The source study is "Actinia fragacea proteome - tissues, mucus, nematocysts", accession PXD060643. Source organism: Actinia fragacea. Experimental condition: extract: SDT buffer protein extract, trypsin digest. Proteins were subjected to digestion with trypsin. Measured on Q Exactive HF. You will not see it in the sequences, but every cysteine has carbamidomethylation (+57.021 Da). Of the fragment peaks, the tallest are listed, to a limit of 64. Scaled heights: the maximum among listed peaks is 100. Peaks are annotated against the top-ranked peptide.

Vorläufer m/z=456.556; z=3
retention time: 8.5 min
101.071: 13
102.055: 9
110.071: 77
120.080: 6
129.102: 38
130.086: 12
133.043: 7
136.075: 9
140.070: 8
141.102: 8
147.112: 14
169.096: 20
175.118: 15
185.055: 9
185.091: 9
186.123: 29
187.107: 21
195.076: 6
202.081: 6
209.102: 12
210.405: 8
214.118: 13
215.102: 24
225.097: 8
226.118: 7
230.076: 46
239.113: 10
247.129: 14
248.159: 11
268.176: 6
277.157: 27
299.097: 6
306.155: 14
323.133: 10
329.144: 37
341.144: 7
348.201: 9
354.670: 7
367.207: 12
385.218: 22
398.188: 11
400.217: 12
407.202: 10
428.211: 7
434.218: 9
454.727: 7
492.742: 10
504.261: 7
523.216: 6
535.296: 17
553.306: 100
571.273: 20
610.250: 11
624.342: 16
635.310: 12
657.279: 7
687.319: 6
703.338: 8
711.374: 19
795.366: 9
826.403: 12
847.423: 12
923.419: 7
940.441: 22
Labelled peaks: {"y(1)": 147.112, "y(2)": 248.159, "y(3)": 385.218, "y(5)": 553.306, "y(5)^2": 277.157, "y(6)": 624.342, "y(7)": 711.374, "y(8)": 826.403, "y(9)": 940.441, "b(2)": 215.102, "b(3)": 329.144, "b(4)": 428.211, "b(6)": 657.279, "y(1)-H2O": 129.102, "y(1)-NH3": 130.086, "y(3)-H2O": 367.207, "y(5)-H2O": 535.296, "y(9)-NH3": 923.419, "a(2)": 187.107, "a(4)": 400.217, "internal-AP-CO": 141.102, "internal-AP": 169.096, "internal-NV-CO": 186.123, "internal-DN-CO": 202.081, "internal-AH": 209.102, "internal-NV": 214.118, "internal-DN": 230.076, "internal-HT": 239.113, "internal-PAH": 306.155, "internal-PAHT": 407.202, "imm. H": 110.071}
Sequence: VDNVNDSAPAHTK (prob. 99%)
Intensity explained: 69% | Bonds covered: 10 of 12 | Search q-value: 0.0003 | Residues whose order the peaks leave open: V1-D2, P9-A10